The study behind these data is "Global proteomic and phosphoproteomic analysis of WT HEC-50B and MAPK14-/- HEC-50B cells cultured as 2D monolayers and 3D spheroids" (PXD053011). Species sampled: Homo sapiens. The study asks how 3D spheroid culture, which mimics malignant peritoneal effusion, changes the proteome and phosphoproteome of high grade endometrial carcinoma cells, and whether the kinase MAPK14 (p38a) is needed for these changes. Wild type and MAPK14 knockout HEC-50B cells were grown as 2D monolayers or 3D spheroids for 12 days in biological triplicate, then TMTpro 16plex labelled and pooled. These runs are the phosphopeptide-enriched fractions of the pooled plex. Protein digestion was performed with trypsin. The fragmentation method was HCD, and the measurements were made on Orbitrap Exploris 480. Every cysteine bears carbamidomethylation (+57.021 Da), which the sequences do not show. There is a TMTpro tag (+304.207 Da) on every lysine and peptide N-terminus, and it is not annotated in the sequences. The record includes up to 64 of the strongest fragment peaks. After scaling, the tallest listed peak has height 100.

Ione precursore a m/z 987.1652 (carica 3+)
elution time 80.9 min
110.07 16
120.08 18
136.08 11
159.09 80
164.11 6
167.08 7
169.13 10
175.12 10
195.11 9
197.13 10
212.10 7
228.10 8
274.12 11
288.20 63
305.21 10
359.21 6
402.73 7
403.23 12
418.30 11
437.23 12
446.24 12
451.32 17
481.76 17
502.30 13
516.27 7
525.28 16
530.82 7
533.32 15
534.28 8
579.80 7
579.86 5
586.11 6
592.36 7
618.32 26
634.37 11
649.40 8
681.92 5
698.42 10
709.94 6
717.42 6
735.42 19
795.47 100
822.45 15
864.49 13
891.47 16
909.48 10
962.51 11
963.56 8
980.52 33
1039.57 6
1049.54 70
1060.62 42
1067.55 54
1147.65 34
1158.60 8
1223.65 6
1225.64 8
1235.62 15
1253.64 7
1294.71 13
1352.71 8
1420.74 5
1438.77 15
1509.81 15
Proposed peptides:
  IDTTSSASWVAGSFSPVS(+79.97)PPVVDLR | 0.99
Molecular formula: C123[13C]7H205N30[15N]2O44P | Calculated mass: 2958.4701 Da | Matched intensity: 77% | Backbone bonds with an ion: 17 of 24 | From protein: Inhibitor of Bruton tyrosine kinase (IBTK, Q9P2D0) | Position in protein: 1099-1123 | Taxon: Homo sapiens | Observed mass: 2958.474 Da | Order not fixed by the main ion series: A11-S15, P16-S18, P20-V21
Ion assignments:
* 120.08 = imm. F
* 159.09 = imm. W
* 169.13 = int. PV-CO
* 175.12 = y1
* 195.11 = int. PP
* 197.13 = int. PV
* 274.12 = int. SW
* 288.20 = y2
* 305.21 = cleaved tag
* 403.23 = y3
* 418.30 = b1
* 502.30 = y4
* 530.82 = y10-H3PO4++
* 533.32 = b2
* 579.80 = y10++
* 634.37 = b3
* 698.42 = y6
* 735.42 = b4
* 795.47 = y7
* 822.45 = b5
* 864.49 = y8-H3PO4
* 891.47 = b6-H2O
* 909.48 = b6
* 962.51 = b7-H2O
* 963.56 = y9-H3PO4
* 980.52 = b7
* 1049.54 = b8-H2O
* 1060.62 = y10-H3PO4
* 1067.55 = b8
* 1147.65 = y11-H3PO4
* 1158.60 = y10
* 1225.64 = a9
* 1235.62 = b9-H2O
* 1253.64 = b9
* 1294.71 = y12-H3PO4
* 1352.71 = b10
* 1438.77 = y14-H3PO4
* 1509.81 = y15-H3PO4